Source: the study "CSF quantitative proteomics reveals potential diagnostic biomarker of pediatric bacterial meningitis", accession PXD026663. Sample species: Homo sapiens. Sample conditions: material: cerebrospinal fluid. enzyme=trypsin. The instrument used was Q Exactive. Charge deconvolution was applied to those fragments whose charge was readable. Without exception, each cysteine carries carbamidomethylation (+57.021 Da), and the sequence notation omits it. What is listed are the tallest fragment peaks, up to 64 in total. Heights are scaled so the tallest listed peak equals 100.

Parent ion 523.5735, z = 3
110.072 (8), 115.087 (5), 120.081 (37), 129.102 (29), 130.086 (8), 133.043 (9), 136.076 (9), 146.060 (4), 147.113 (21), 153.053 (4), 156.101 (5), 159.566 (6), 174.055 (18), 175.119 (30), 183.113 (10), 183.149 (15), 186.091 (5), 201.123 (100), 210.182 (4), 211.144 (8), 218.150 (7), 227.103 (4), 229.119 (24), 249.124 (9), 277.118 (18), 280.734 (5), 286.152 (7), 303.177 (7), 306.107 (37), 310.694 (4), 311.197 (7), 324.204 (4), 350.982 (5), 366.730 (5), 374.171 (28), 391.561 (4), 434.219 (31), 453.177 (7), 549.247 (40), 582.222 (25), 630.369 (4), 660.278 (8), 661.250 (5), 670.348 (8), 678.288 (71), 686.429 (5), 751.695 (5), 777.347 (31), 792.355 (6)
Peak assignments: y(1) +R at 175.119 | y(2) +Q at 303.177 | y(3) +M at 434.219 | y(4) +D at 549.247 | y(5) +E at 678.288 | y(6) +V at 777.347 | b(2) +SW[Dioxidation] at 306.107 | b(3) +F at 453.177 | b(4) +E at 582.222 | b(6) +PL at 792.355 | y(2)-NH3 at 286.152 | y(5)-H2O at 660.278 | internal PL-CO at 183.149 | internal VE-CO at 201.123 | internal PL at 211.144 | internal EP at 227.103 | internal VE at 229.119 | internal FE-CO at 249.124 | internal FE at 277.118 | internal FEP at 374.171 | immonium F at 120.081
Match: SW[Dioxidation]FEPLVEDMQR
Confidence: 0.90
PTMs: dioxidation on W2
Formula: C69H101N17O23S
Mass error: +0.6 ppm
Matched intensity: 72%
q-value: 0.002
Measured neutral mass: 1567.699 Da
Residues whose order the peaks leave open: S1-W2, P5-L6